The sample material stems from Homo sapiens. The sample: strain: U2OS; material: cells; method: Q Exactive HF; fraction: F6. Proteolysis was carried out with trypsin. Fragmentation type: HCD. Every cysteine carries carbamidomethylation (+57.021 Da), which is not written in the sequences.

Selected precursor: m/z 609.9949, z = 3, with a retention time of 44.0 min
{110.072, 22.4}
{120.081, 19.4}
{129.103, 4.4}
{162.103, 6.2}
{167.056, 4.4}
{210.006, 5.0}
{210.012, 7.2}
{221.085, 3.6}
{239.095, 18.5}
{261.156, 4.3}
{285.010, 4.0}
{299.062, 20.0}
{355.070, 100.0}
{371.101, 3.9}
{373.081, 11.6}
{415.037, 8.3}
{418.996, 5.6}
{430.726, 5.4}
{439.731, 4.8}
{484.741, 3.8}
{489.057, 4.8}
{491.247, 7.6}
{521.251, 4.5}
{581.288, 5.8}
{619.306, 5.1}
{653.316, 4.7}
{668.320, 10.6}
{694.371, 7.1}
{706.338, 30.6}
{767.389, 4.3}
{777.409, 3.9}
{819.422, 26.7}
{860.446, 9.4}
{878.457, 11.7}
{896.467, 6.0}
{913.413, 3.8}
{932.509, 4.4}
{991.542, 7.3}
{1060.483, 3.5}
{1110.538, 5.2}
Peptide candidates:
1. ALHCVLTTILSQTENK (confidence 99%)
Modified residues: only the fixed ones
Chemical formula: C78H134N22O26S
Mass error: +3.7 ppm
Bonds covered: 8 of 15
Organism: Homo sapiens
Order not shown by the fragments: A1-V5, T13-E14, N15-K16
Labelled peaks: 110.072: Imm-H, 129.103: y1-H2O, 261.156: y2, 439.731: b8-H2O²⁺, 491.247: y4, 581.288: b5, 619.306: y5, 694.371: b6, 706.338: y6, 777.409: b7-H2O, 819.422: y7, 878.457: b8-H2O, 896.467: b8, 932.509: y8, 991.542: b9-H2O